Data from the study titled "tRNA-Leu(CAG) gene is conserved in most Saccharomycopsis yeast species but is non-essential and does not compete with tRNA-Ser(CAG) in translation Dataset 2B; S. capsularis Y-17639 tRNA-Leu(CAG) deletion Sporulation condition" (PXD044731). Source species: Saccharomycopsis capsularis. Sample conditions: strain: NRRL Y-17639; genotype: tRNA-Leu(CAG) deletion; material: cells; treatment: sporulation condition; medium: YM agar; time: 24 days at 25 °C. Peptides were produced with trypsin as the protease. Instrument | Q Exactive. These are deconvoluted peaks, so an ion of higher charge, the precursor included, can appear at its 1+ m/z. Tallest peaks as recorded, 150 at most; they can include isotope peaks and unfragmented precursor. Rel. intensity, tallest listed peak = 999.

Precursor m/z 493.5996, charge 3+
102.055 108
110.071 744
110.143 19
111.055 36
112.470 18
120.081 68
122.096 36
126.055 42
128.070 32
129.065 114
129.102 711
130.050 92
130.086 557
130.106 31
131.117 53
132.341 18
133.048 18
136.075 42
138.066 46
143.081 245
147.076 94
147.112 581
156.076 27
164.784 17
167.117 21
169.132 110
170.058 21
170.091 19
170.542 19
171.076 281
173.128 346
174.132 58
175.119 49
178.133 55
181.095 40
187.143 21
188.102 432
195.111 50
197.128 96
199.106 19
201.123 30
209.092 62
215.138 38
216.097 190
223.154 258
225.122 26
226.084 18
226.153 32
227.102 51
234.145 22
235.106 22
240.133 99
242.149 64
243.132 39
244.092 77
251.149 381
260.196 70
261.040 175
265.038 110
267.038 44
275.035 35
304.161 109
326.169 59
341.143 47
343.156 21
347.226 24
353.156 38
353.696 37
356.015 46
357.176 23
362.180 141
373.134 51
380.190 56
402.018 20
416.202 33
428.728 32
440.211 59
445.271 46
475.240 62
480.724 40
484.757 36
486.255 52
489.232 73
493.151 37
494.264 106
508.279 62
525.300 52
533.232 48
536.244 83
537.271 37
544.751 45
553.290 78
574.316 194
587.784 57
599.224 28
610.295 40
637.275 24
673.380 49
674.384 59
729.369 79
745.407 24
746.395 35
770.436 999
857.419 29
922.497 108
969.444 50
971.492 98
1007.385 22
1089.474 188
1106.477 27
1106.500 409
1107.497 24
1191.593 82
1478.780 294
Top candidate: HLEKPENEEIIK 0.99
Calculated monoisotopic mass: 1477.7777 Da | Mass error: -0.5 ppm | Explained intensity: 44% | Cleavages seen: 8 of 11 | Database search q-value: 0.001 | Protein: Adenosine kinase (DASC09_050630, A0AAV5QUC2) | Protein positions: 142-153 | Termini: one end was not made by the enzyme | Order taken from the database: H1-L2, P5-E6, N7-E8
Fragment matches:
147.112: y1
260.196: y2
187.143: y3^2
745.407: y6
971.492: y8
486.255: y8^2
251.149: b2
380.190: b3
508.279: b4
489.232: b8^2
1106.500: b9
610.295: b10^2
129.102: y1-18
130.086: y1-17
857.419: y7-17
428.728: y7-18^2
362.180: b3-18
416.202: b7-17^2
480.724: b8-17^2
1089.474: b9-17
544.751: b9-18^2
223.154: a2
1478.780: precursor
341.143: int. PEN
373.134: int. ENE
599.224: int. PENEE
102.055: Imm-E
110.071: Imm-H
130.106: y1-18 M+1
1107.497: b9 M+1